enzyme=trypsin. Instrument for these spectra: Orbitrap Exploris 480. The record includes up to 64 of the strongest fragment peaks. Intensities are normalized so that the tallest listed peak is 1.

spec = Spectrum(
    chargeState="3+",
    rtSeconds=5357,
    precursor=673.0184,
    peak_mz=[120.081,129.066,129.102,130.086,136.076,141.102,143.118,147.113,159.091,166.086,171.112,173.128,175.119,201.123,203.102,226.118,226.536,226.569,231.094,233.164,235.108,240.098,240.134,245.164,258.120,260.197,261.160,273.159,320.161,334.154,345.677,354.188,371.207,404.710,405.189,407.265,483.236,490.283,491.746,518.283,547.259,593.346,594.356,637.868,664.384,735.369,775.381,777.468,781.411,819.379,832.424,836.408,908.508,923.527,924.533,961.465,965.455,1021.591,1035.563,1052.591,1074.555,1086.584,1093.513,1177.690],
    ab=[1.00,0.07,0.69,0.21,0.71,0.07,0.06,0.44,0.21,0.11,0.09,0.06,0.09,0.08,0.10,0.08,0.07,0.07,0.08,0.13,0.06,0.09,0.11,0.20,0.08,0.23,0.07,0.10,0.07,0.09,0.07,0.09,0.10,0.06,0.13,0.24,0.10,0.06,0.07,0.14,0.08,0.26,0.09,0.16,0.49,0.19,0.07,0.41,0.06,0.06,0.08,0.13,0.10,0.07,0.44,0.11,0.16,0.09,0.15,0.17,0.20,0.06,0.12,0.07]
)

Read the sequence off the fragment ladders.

The precursor ion (m/z 673.0184, charge 3+) has a neutral mass of 2016.033 Da.

y ladder (C-terminus first), start = water + proton (19.018):
y1 147.113: +128.095 = K
y2 260.197: +113.084 = L/I
y3 407.265: +147.068 = F
y4 593.346: +186.081 = W
y5 664.384: +71.038 = A
y6 777.468: +113.084 = L/I
y7 924.533: +147.065 = F
y8 1052.591: +128.058 = Q
From: last y ion; to: whole peptide (MH+); difference: 964.45 = a gap of unknown composition

b series from the N-terminal end, starting value H+ (1.007):
b 735.369: +734.362 = a gap of unknown composition
b 836.408: +101.039 = T
b 965.455: +129.047 = E
b 1093.513: +128.058 = Q

Result: <gap 734.362>TEQFLAWFLK, incomplete where a mass is shown. L is written for L/I.

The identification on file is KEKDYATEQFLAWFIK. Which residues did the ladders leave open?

734.362 Da is KEKDYA, whose residues add up to 734.360.
Calculated mass 2016.036 Da; observed 2016.033 Da.

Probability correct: 0.99
Labelled peaks:
120.081	imm. F
129.102	y1-H2O+
130.086	y1-NH3+
136.076	imm. Y
147.113	y1+
159.091	imm. W
233.164	FL-CO internal
235.108	YA internal
240.134	b2-H2O+
260.197	y2+
261.160	FL internal
334.154	WF internal
371.207	LAW internal
405.189	AWF internal
407.265	y3+
483.236	b8++
518.283	y8-NH3++
547.259	b9++
593.346	y4+
664.384	y5+
735.369	b6+
777.468	y6+
819.379	b7-NH3+
836.408	b7+
924.533	y7+
965.455	b8+
1035.563	y8-NH3+
1052.591	y8+
1093.513	b9+